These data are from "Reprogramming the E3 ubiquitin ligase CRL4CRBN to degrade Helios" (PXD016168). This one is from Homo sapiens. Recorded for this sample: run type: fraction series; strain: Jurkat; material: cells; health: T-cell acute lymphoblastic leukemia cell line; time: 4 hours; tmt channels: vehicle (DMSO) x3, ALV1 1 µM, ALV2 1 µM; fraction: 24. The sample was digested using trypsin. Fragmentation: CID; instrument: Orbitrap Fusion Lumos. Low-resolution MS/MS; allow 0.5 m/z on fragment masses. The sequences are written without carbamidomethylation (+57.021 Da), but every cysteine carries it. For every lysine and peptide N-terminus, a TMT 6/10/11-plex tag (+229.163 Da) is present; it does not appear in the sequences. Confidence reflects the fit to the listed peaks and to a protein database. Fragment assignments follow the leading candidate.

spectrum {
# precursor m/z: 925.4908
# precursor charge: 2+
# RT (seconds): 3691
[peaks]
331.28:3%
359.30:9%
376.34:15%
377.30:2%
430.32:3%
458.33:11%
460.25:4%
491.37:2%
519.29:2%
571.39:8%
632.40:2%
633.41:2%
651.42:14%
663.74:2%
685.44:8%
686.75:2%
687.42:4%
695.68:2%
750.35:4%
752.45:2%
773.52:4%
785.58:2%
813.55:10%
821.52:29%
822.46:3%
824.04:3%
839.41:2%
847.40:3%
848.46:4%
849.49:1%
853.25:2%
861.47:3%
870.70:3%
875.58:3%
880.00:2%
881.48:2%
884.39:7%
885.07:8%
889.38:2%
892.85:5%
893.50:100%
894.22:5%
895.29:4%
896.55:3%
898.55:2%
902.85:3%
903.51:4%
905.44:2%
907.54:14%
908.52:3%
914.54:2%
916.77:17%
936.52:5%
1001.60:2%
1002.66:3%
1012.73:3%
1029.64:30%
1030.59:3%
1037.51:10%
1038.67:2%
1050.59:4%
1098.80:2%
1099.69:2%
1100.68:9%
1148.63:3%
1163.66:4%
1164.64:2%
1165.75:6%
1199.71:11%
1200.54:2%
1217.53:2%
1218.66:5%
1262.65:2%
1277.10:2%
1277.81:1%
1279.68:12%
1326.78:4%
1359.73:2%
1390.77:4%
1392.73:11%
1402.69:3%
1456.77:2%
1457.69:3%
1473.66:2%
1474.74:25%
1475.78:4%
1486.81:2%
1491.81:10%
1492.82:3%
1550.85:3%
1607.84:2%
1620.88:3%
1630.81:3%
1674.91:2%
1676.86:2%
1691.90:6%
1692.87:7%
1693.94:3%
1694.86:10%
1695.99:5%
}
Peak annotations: 376.34 y1 +K; 491.37 y2 +D; 651.42 y3 +C; 750.35 y4 +V; 821.52 y5 +A; 936.52 y6 +D; 1037.51 y7 +T; 1165.75 y8 +Q; 1279.68 y9 +N; 1392.73 y10 +L; 1491.81 y11 +V; 359.30 b1 +E; 458.33 b2 +V; 571.39 b3 +L; 685.44 b4 +N; 813.55 b5 +Q; 914.54 b6 +T; 1029.64 b7 +D; 1100.68 b8 +A; 1199.71 b9 +V; 1359.73 b10 +C; 1474.74 b11 +D; 1148.63 y8-17; 896.55 b6-18; 1456.77 b11-18; 1457.69 b11-17; 331.28 a1; 430.32 a2; 785.58 a5; 1001.60 a7; 916.77 p-18^2; 377.30 y1 iso1; 822.46 y5 iso1; 1030.59 b7 iso1; 1038.67 y7 iso1; 1200.54 b9 iso1; 1475.78 b11 iso1; 1492.82 y11 iso1
Rank 1: EVLNQTDAVCDK
Confidence in the match: 99%
Modifications: only the fixed ones
Calculated monoisotopic mass: 1848.9657 Da
Precursor mass error: +0.7 ppm
Intensity explained: 49%
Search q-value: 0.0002
From protein: Probable helicase senataxin (SETX, Q7Z333)
Residues: 442-453
Taxon: Homo sapiens
Stretches of unproven order: none